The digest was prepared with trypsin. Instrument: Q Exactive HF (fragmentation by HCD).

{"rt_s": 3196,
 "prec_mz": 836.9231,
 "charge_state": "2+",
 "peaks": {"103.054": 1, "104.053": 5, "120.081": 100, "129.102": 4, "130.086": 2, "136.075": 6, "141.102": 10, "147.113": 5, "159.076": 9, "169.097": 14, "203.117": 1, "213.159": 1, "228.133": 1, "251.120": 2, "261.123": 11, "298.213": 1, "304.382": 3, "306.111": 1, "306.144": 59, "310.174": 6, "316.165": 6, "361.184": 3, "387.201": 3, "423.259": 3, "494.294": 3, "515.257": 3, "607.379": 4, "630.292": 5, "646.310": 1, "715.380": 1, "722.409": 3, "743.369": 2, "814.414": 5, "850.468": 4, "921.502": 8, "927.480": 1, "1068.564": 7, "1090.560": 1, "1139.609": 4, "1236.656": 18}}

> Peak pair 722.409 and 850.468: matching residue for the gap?
Gap 128.059: glutamine (Q), residue mass 128.059.

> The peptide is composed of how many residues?
15 residues long.

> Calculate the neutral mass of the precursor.
(m/z − 1.00728) × 2 = 1671.832 Da.

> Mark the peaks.
y1 147.113, y2 310.174, y3 423.259, y4 494.294, y5 607.379, y6 722.409, y7 850.468, y8 921.502, y9 1068.564, y10 1139.609, y11 1236.656, b2 159.076, b3 306.144, y1-H2O 129.102, y1-NH3 130.086, internal PA-CO 141.102, internal PA 169.097, internal LAL 298.213, internal PAF 316.165, internal PAFA 387.201, internal PAFAQ 515.257, immonium M 104.053, immonium F 120.081, immonium Y 136.075

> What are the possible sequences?
TGFMPAFAQDLALYK
Assignment confidence: 0.99

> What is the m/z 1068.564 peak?
The identity of the m/z 1068.564 peak is y9: the last 9 residues (FAQDLALYK), charge 1+.

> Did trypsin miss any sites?
No, none.